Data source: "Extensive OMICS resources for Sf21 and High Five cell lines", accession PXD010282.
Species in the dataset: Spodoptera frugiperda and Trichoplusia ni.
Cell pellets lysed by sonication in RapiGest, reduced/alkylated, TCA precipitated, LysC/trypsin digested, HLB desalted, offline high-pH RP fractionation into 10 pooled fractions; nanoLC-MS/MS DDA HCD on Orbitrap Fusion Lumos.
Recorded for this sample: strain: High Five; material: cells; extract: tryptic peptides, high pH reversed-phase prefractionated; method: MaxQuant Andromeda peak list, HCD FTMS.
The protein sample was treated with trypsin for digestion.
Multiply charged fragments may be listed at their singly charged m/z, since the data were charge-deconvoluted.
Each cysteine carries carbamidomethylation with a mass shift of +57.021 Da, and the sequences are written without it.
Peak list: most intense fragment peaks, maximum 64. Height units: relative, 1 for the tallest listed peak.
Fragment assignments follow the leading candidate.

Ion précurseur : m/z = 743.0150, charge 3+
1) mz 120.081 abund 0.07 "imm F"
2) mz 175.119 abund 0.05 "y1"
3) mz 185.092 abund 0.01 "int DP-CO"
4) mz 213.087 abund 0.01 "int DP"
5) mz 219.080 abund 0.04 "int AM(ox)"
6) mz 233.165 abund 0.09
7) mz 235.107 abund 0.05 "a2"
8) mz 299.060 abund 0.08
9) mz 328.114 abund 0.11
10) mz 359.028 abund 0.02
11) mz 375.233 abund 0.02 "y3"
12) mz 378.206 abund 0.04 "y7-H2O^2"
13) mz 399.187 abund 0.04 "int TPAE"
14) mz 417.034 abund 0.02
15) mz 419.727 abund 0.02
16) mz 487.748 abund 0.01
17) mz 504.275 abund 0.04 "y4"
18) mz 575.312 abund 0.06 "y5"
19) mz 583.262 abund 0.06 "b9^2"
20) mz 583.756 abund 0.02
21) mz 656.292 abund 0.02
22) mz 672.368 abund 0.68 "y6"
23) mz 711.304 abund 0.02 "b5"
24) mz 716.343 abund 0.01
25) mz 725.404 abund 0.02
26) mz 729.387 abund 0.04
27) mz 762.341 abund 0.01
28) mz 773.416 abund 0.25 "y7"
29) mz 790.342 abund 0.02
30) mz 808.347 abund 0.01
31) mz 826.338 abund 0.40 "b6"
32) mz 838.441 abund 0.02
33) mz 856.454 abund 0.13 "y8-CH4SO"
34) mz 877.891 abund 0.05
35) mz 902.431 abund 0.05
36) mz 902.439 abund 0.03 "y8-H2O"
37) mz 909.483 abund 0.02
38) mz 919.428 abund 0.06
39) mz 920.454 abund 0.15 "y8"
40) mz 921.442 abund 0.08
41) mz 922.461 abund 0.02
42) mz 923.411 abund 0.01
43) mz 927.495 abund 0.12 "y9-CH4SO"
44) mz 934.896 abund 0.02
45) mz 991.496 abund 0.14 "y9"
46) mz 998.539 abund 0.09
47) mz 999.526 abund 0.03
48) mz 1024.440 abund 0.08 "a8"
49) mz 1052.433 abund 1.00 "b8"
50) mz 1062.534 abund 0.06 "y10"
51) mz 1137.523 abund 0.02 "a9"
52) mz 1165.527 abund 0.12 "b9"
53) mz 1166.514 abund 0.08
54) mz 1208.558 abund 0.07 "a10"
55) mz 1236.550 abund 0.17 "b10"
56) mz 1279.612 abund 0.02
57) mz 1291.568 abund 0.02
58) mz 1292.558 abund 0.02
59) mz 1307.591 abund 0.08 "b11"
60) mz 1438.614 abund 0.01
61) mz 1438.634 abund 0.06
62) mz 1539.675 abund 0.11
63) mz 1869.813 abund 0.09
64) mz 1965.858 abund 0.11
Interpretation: DFYREDPEIAAM(ox)TPAEVTR
How sure: 99%
Precursor error: -1.4 ppm
Explained intensity: 73%
Cleavages seen: 12 of 18
Protein's organism: Trichoplusia ni
Precursor neutral mass: 2226.023 Da
Residues the ladder does not order: D1-E5, P7-E8, V17-T18